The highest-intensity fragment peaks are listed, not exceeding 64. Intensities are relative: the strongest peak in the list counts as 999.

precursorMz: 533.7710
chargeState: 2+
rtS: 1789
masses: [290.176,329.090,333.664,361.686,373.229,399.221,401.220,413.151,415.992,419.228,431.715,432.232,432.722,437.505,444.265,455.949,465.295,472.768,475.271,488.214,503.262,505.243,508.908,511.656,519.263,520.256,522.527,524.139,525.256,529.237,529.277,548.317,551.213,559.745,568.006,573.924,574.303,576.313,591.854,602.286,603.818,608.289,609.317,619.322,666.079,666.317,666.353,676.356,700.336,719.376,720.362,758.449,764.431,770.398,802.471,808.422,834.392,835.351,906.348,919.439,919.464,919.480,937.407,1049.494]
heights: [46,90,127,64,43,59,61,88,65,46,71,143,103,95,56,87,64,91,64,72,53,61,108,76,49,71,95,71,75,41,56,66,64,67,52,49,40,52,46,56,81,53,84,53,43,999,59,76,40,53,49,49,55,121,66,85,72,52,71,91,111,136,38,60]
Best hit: FGPVFAEGSR 0.90
Molecular formula: C49H71N13O14; Theoretical neutral mass: 1065.5243 Da; Error: +2.9 ppm; Backbone bonds with an ion: 3 of 9; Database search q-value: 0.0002; Species: Brucella abortus; Residues the ladder does not order: G2-V4, F5-A6, E7-R10
Identified fragments: y6 at 666.317, y6^2 at 333.664, y9 at 919.464, precursor-17^2 at 525.256, b4 at 401.220, b6 at 619.322

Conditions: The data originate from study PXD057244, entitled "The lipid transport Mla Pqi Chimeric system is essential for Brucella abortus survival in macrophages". The analysed material came from Brucella abortus. Experimental condition: material: cell lysate; extract: Strep-tag affinity pull-down of MpcA (MagStrep XT beads). Proteolytic enzyme: trypsin. Tandem mass spectra were obtained on timsTOF Pro.